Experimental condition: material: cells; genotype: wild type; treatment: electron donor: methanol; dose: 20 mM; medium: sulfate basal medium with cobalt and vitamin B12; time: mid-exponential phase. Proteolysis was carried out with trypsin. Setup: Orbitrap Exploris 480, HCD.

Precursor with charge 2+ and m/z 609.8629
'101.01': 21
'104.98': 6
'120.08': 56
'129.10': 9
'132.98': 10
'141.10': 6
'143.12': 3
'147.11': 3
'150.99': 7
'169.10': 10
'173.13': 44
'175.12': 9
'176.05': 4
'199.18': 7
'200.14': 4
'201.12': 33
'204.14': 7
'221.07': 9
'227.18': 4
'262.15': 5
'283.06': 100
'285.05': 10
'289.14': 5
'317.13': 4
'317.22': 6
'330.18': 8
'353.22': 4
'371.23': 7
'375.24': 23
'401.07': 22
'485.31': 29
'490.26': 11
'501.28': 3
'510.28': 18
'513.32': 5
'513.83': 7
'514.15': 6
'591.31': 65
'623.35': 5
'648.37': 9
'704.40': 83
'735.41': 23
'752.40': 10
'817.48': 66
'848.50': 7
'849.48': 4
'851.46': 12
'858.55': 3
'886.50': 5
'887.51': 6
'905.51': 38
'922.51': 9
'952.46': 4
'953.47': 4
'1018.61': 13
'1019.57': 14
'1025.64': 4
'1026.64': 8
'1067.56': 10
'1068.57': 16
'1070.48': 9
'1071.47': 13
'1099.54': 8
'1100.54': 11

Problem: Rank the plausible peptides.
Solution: SLLGLSYPALGK
Est. probability: 99%
Also possible: nothing close

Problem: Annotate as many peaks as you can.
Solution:
129.10: y(1)-H2O
147.11: y(1)
173.13: a(2)
201.12: b(2)
204.14: y(2)
317.22: y(3)
353.22: b(4)-H2O
371.23: b(4)
485.31: y(5)
501.28: y(10)-NH3++
648.37: y(6)
735.41: y(7)
848.50: y(8)
887.51: y(9)-H2O
905.51: y(9)
1018.61: y(10)
Another precursor seems to contribute: SLPAVETFLSR [z=2] - y(1) 175.12, y(2) 262.15, y(3) 375.24, y(5) 623.35, y(7) 851.46, y(8) 922.51